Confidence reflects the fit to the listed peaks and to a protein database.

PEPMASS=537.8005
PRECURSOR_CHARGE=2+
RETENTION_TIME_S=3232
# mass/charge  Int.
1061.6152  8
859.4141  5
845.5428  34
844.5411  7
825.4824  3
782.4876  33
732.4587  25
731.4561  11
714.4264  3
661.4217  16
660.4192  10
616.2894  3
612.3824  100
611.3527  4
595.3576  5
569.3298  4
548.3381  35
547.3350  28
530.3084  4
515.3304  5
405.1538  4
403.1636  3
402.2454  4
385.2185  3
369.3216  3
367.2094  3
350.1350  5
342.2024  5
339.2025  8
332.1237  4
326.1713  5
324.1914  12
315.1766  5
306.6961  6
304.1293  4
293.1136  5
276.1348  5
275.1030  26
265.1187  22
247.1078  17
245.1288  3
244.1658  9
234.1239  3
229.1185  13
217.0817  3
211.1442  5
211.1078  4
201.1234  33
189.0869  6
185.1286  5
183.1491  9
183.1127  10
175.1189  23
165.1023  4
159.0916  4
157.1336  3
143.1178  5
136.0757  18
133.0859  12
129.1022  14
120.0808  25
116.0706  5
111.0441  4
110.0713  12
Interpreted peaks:
ion	m/z
Imm-Y	136.0757
y1	175.1189
a2	265.1187
b2-H2O	275.1030
b2	293.1136
y5++	306.6961
b3-H2O	332.1237
int PIQ	339.2025
b3	350.1350
y3-NH3	385.2185
y3	402.2454
y4	515.3304
y5-NH3	595.3576
y5	612.3824
y7	782.4876
Call: EYGLPIQVR
ID confidence: 99%
Competing matches: none in contention
Modifications: none; Molecular formula: C49H79N13O14; Theoretical neutral mass: 1073.5869 Da; Precursor error: -0.5 ppm; Intensity explained: 37%; Backbone bonds with an ion: 6 of 8; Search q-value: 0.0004; From protein: Pre-mRNA-splicing factor RBM22 (RBM22, Q9NW64); Species: Homo sapiens; Precursor neutral mass: 1073.586 Da; Order taken from the database: E1-Y2, Q7-V8
Another precursor seems to contribute: EVLALPFKR, 2+, precursor 536.83. Ions: b2 229.1185, b3 342.2024, y4 547.3350, y5 660.4192, y6 731.4561, y7 844.5411

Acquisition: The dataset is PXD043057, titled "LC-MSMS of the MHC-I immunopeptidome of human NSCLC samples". Source species: Homo sapiens. Conditions of this sample: material: lung tumor tissue; clinical group: non-small cell lung carcinoma; extract: MHC class I immunoprecipitation (W6/32), eluted peptides. Note that the peptides were measured with no protease digestion. The peptides were measured on orbitrap.